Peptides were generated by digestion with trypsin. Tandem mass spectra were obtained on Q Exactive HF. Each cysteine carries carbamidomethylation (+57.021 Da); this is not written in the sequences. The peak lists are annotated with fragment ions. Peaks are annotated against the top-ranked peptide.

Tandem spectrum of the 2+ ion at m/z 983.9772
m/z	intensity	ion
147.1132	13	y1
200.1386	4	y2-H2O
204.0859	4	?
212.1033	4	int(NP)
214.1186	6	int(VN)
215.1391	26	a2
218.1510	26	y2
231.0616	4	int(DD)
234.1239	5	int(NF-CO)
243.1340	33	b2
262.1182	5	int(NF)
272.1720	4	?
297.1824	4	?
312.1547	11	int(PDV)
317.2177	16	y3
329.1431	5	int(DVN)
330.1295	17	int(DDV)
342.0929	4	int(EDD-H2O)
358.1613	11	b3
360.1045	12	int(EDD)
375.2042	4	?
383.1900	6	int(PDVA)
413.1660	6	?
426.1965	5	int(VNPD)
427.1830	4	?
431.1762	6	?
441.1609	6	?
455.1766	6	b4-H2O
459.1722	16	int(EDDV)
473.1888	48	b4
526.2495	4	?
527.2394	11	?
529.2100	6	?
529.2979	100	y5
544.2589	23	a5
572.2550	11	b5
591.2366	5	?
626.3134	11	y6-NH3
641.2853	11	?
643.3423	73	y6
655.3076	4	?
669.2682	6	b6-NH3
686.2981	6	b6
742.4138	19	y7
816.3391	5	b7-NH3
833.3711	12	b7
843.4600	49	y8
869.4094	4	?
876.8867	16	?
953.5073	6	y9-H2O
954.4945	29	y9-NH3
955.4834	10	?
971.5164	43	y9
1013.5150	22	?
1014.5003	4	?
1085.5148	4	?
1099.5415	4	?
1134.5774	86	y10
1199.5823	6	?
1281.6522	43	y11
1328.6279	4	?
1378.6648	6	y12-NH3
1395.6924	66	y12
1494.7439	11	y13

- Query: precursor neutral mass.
  The value is 1965.940 Da, the product of (m/z − 1.00728) and 2.

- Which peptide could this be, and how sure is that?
  LEDDVNFYQTVNPDVAK
ID confidence: secure, 99%
Other contenders: none

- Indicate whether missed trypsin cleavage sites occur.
  It has none.